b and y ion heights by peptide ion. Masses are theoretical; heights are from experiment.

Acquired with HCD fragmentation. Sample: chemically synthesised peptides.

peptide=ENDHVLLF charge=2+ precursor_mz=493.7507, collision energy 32
166.086  100% <y1>
279.170  18% <y2>
491.323  4% <y4>
496.179  26% <b4>
595.247  58% <b5>
708.331  64% <b6>
821.415  13% <b7>

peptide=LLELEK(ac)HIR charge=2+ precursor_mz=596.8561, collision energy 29
175.119  15% <y1>
227.175  46% <b2>
288.203  11% <y2>
298.187  2% <y4++>
356.218  25% <b3>
362.709  2% <y5++>
419.251  20% <y6++>
425.262  17% <y3>
469.302  3% <b4>
483.772  37% <y7++>
540.314  43% <y8++>
595.367  26% <y4>
598.345  2% <b5>
724.410  39% <y5>
768.450  1% <b6>
837.494  50% <y6>
905.509  7% <b7>
966.537  100% <y7>
1018.593  4% <b8>
1079.621  10% <y8>

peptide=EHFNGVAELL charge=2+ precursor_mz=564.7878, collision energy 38
132.102  100% <y1>
245.186  50% <y2>
267.109  79% <b2>
414.177  41% <b3>
528.220  9% <b4>
585.242  40% <b5>
684.310  39% <b6>
755.347  37% <b7>
884.390  12% <b8>

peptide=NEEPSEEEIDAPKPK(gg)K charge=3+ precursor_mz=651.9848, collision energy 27
147.113  1% <y1>
244.093  25% <b2>
373.135  17% <b3>
391.748  1% <y6++>
486.303  5% <y3>
505.803  1% <y8++>
570.325  2% <y9++>
634.846  5% <y10++>
699.367  3% <y11++>
711.451  5% <y5>
742.883  8% <y12++>
782.488  3% <y6>
791.410  100% <y13++>
855.931  21% <y14++>
897.515  5% <y7>
920.452  1% <y15++>
1010.599  2% <y8>
1139.642  1% <y9>

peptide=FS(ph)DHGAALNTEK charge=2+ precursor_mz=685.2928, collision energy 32
147.113  45% <y1>
276.155  20% <y2>
377.203  20% <y3>
470.746  85% <y9++>
491.246  22% <y4>
528.259  9% <y10++>
604.330  17% <y5>
675.367  28% <y6>
746.404  26% <y7>
803.426  100% <y8>
940.485  19% <y9>

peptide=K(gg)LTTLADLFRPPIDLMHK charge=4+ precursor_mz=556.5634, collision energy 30
147.113  11% <y1>
284.172  16% <y2>
356.229  9% <b2>
415.212  8% <y3>
425.247  5% <b10+++>
456.260  4% <y11+++>
457.277  7% <b3>
518.282  4% <y13+++>
528.296  20% <y4>
553.811  12% <y9++>
558.325  47% <b4>
627.345  83% <y10++>
637.367  9% <b10++>
643.323  17% <y5>
671.409  45% <b5>
683.887  52% <y11++>
741.400  100% <y12++>
776.919  85% <y13++>
833.461  15% <y14++>
857.473  19% <b7>
950.513  6% <y8>
970.537  5% <b16++>

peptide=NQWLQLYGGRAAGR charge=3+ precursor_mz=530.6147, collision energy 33
175.119  3% <y1>
243.109  22% <b2>
322.683  7% <y7++>
374.215  2% <y4>
404.215  13% <y8++>
429.188  7% <b3>
460.757  21% <y9++>
524.786  52% <y10++>
581.328  84% <y11++>
644.359  1% <y7>
674.368  100% <y12++>
738.397  2% <y13++>